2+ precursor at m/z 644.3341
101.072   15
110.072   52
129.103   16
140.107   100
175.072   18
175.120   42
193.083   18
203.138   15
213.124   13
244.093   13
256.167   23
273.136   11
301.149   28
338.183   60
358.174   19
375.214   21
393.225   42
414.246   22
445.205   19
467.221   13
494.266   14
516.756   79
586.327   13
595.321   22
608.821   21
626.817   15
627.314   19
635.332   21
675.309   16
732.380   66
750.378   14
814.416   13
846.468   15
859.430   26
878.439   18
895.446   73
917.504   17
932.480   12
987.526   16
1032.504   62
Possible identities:
#1 AK[Propionyl]HYHKEYR | 0.90
Modified residues: propionylation on K2
Monoisotopic mass: 1286.6520 Da
Bonds covered: 7 of 8
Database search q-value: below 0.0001
Observed mass: 1286.654 Da
Fragment annotation:
| m/z | ion |
|---|---|
| 516.756 | y7^2 |
| 895.446 | y6 |
| 732.380 | y5 |
| 1032.504 | y7 |
| 338.183 | y2 |
| 110.072 | immonium H |
| 393.225 | b3 |
| 175.120 | y1 |
| 256.167 | b2 |
| 595.321 | y4 |
| 375.214 | b3-H2O |
| 608.821 | y8^2 |
| 635.332 | p-H2O^2 |
| 932.480 | b7-H2O |

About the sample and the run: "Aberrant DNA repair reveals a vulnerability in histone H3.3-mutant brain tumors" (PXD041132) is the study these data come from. Species: Homo sapiens. Experimental condition: strain: U2OS; material: cells (histone gel bands from total extract). Peptides were generated by digestion with trypsin. Instrument used: Q Exactive HF. Fragmentation used: HCD.